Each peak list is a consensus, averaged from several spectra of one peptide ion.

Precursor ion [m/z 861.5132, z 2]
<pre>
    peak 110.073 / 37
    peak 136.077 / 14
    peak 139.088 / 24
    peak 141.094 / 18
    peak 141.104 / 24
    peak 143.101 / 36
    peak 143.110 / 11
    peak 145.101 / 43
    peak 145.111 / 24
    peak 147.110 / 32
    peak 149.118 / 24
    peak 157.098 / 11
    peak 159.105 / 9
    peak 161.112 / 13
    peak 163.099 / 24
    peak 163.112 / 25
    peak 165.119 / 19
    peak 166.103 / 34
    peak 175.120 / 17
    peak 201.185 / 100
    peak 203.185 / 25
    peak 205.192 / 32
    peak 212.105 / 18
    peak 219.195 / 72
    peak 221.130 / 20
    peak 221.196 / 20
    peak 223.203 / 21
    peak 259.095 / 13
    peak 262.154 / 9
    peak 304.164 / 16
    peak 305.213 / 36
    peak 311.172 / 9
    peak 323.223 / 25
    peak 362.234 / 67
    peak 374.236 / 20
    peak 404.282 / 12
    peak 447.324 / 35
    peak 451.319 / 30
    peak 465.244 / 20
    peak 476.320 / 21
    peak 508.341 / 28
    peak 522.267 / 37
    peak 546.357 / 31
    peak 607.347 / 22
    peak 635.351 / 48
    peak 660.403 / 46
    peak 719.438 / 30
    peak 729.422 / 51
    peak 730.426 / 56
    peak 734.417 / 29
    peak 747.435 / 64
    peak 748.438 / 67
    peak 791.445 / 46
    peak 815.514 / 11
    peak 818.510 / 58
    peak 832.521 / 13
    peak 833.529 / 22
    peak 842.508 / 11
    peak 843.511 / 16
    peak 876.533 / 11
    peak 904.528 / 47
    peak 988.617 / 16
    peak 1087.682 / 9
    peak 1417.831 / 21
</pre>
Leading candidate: (itraq8)-C(cam)GIVGLPNVGK(itraq8) - secure, 99%
Molecular formula: C62[13C]14H132N20[15N]2O20S | Theoretical neutral mass: 1721.0119 Da | Share of listed intensity explained: 23% | Bond coverage: 8 of 10 | From protein: Ribosome-binding ATPase YchF (ychF, P0ABU2) | Protein's organism: Escherichia coli | Residues the ladder does not order: P7-V9
Interpreted peaks:
<pre>
    peak 110.073 / 37 ?
    peak 136.077 / 14 ?
    peak 139.088 / 24 ?
    peak 141.094 / 18 ?
    peak 141.104 / 24 ?
    peak 143.101 / 36 ?
    peak 143.110 / 11 ?
    peak 145.101 / 43 ?
    peak 145.111 / 24 ?
    peak 147.110 / 32 ?
    peak 149.118 / 24 ?
    peak 157.098 / 11 ?
    peak 159.105 / 9 ?
    peak 161.112 / 13 ?
    peak 163.099 / 24 ?
    peak 163.112 / 25 ?
    peak 165.119 / 19 ?
    peak 166.103 / 34 ?
    peak 175.120 / 17 ?
    peak 201.185 / 100 ?
    peak 203.185 / 25 ?
    peak 205.192 / 32 ?
    peak 212.105 / 18 ?
    peak 219.195 / 72 ?
    peak 221.130 / 20 ?
    peak 221.196 / 20 ?
    peak 223.203 / 21 ?
    peak 259.095 / 13 ?
    peak 262.154 / 9 ?
    peak 304.164 / 16 ?
    peak 305.213 / 36 cleaved tag
    peak 311.172 / 9 internal PNV
    peak 323.223 / 25 ?
    peak 362.234 / 67 ?
    peak 374.236 / 20 ?
    peak 404.282 / 12 ?
    peak 447.324 / 35 ?
    peak 451.319 / 30 y1
    peak 465.244 / 20 b1
    peak 476.320 / 21 ?
    peak 508.341 / 28 y2
    peak 522.267 / 37 b2
    peak 546.357 / 31 ?
    peak 607.347 / 22 ?
    peak 635.351 / 48 b3
    peak 660.403 / 46 ?
    peak 719.438 / 30 ?
    peak 729.422 / 51 ?
    peak 730.426 / 56 ?
    peak 734.417 / 29 b4
    peak 747.435 / 64 ?
    peak 748.438 / 67 ?
    peak 791.445 / 46 b5
    peak 815.514 / 11 ?
    peak 818.510 / 58 y5
    peak 832.521 / 13 ?
    peak 833.529 / 22 ?
    peak 842.508 / 11 ?
    peak 843.511 / 16 ?
    peak 876.533 / 11 a6
    peak 904.528 / 47 b6
    peak 988.617 / 16 y7
    peak 1087.682 / 9 y8
    peak 1417.831 / 21 ?
</pre>

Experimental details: Source species: Escherichia coli. Acquired with HCD fragmentation.